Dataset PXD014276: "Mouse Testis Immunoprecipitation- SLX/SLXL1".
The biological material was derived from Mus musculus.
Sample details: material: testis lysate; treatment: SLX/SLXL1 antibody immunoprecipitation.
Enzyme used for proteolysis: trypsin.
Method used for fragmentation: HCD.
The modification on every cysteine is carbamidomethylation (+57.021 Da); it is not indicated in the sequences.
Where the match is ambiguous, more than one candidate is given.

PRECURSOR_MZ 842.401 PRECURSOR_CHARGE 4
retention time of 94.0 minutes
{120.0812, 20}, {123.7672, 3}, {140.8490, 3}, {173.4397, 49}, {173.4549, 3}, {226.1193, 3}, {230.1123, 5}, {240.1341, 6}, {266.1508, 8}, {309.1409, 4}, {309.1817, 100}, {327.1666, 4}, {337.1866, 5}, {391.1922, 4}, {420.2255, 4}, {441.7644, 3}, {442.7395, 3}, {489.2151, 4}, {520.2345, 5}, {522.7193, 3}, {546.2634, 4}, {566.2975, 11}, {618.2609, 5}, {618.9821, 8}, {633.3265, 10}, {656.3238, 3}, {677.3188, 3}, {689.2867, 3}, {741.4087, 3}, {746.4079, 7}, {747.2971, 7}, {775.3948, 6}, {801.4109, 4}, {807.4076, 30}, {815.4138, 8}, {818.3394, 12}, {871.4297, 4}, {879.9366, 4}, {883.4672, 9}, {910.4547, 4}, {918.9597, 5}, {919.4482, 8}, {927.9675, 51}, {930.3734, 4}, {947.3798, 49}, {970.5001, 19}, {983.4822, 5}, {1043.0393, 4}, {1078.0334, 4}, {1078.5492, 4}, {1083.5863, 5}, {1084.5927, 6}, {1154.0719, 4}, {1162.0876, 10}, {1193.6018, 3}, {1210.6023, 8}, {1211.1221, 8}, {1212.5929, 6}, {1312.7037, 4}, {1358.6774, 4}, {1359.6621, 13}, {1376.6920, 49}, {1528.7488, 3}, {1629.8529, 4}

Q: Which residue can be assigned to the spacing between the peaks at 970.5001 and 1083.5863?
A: Gap 113.0862: leucine or isoleucine (L/I), residue mass 113.0841.

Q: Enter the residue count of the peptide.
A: 30 residues.

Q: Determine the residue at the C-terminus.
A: R (arginine).

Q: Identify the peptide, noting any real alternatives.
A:
#1 KCEAEEAEPPAATQPQTSETQISHLLESER | 99%

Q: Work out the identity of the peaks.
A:
391.1922 y3
520.2345 y4
633.3265 y5
746.4079 y6
883.4672 y7
970.5001 y8
1083.5863 y9
1312.7037 y11
1528.7488 y13
815.4138 y14++
927.9675 y16++
618.9821 y16+++
1078.0334 y19++
1162.0876 y21++
1210.6023 y22++
807.4076 y22+++
489.2151 b4
618.2609 b5
747.2971 b6
818.3394 b7
947.3798 b8
522.7193 b9++
918.9597 y16-H2O++
919.4482 y16-NH3++
983.4822 y17-NH3++
226.1193 int QP
230.1123 int TQ
240.1341 int PAA
266.1508 int PPA
327.1666 int TQP
337.1866 int PPAA
566.2975 int PPAATQ
1084.5927 y9 isotope

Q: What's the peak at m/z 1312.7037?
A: At m/z 1312.7037 the ion is y11, which denotes the last 11 residues (TQISHLLESER), charge 1+.

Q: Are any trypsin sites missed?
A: 1 skipped, after K1.

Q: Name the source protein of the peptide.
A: Apoptotic chromatin condensation inducer in the nucleus (Acin1, Q9JIX8), residues 732 to 761.

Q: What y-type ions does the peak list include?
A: y3, y4, y5, y6, y7, y8, y9, y11, y13, y14, y16, y19, y21 and y22.